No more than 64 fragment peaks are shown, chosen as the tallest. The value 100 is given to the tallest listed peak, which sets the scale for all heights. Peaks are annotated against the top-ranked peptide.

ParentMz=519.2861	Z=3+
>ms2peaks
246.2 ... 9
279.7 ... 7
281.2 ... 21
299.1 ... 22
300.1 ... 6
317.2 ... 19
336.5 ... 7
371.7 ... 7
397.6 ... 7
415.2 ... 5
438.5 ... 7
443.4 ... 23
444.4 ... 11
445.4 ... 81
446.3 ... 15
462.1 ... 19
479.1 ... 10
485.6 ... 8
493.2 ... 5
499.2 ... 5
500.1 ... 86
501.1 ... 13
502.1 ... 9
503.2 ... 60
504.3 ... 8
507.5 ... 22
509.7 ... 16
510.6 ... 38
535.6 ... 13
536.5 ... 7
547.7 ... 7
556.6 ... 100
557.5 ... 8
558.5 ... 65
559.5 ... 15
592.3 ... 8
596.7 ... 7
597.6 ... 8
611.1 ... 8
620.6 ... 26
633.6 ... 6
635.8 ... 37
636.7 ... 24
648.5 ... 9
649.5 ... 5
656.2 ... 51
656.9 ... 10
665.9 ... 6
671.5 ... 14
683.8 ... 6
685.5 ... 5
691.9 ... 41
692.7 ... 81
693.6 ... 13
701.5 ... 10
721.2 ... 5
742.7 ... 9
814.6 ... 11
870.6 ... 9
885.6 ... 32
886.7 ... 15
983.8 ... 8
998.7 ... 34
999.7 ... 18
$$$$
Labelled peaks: y2 (246.2) | y3 (317.2) | y4 (445.4) | y5 (558.5) | y6 (671.5) | y6(2+) (336.5) | y7 (742.7) | b6 (685.5) | b7 (814.6) | b8 (885.6) | b8(2+) (443.4) | b9 (998.7) | b9(2+) (500.1) | b10(2+) (556.6) | b11(2+) (620.6) | b12(2+) (656.2) | b13(2+) (691.9) | y4 isotope (446.3) | y5 isotope (559.5) | b8 isotope (886.7) | b9 isotope (999.7)
Candidate sequences:
  KLQDEAEALIQAAR (prob. 99%)
Chemical formula: C66H114N20O23; Error: -0.1 ppm; Intensity explained: 53%; Backbone bonds with an ion: 8 of 13; Observed mass: 1554.836 Da; Residues whose order the peaks leave open: K1-A6

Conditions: Sample species: Selaginella moellendorffii. Experimental condition: run type: fraction series; material: green tissue; extract: native protein extract, size exclusion chromatography; fraction: SEC fraction 05. Peptides were produced with trypsin as the protease. Data were collected on Orbitrap Fusion Lumos. Fragment tolerance: 0.5 m/z.